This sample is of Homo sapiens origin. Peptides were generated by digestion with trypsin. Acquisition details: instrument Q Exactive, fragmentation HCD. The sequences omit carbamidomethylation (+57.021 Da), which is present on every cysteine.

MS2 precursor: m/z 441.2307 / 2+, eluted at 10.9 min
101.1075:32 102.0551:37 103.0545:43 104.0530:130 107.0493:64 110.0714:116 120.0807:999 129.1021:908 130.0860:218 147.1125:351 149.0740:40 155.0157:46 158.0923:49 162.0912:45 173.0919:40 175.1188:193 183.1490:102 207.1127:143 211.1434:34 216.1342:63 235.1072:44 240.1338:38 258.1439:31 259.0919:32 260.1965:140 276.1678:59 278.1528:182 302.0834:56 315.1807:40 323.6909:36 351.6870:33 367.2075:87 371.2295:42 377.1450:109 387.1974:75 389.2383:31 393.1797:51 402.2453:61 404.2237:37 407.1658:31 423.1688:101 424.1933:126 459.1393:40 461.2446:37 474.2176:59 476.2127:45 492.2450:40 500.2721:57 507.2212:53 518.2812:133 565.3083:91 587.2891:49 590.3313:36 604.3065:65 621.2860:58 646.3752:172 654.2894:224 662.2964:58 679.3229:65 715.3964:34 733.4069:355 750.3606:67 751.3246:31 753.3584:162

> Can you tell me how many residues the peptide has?
A total of 7 residues.

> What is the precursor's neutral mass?
Mass (neutral) 880.447 Da, computed as (m/z − 1.00728) × 2.

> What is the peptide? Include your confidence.
KVFNDMK
How sure: 0.99

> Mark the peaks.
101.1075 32 a1
102.0551 37 unassigned
103.0545 43 unassigned
104.0530 130 immonium M
107.0493 64 unassigned
110.0714 116 unassigned
120.0807 999 immonium F
129.1021 908 y1-H2O
130.0860 218 y1-NH3
147.1125 351 y1
149.0740 40 unassigned
155.0157 46 unassigned
158.0923 49 unassigned
162.0912 45 unassigned
173.0919 40 unassigned
175.1188 193 unassigned
183.1490 102 unassigned
207.1127 143 unassigned
211.1434 34 b2-NH3
216.1342 63 unassigned
235.1072 44 unassigned
240.1338 38 unassigned
258.1439 31 unassigned
259.0919 32 unassigned
260.1965 140 unassigned
276.1678 59 unassigned
278.1528 182 y2
302.0834 56 unassigned
315.1807 40 unassigned
323.6909 36 unassigned
351.6870 33 unassigned
367.2075 87 unassigned
371.2295 42 unassigned
377.1450 109 FND internal
387.1974 75 unassigned
389.2383 31 unassigned
393.1797 51 y3
402.2453 61 unassigned
404.2237 37 unassigned
407.1658 31 unassigned
423.1688 101 unassigned
424.1933 126 unassigned
459.1393 40 unassigned
461.2446 37 unassigned
474.2176 59 unassigned
476.2127 45 VFND internal
492.2450 40 unassigned
500.2721 57 unassigned
507.2212 53 y4
518.2812 133 unassigned
565.3083 91 unassigned
587.2891 49 unassigned
590.3313 36 unassigned
604.3065 65 b5
621.2860 58 unassigned
646.3752 172 unassigned
654.2894 224 y5
662.2964 58 unassigned
679.3229 65 unassigned
715.3964 34 unassigned
733.4069 355 unassigned
750.3606 67 unassigned
751.3246 31 unassigned
753.3584 162 y6

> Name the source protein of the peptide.
Cofilin-1 (CFL1, P23528), residues 13 to 19; it is shared, with other genes numbering 1.

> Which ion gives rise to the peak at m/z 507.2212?
That peak, m/z 507.2212, is y4: the last 4 residues (NDMK), charge 1+.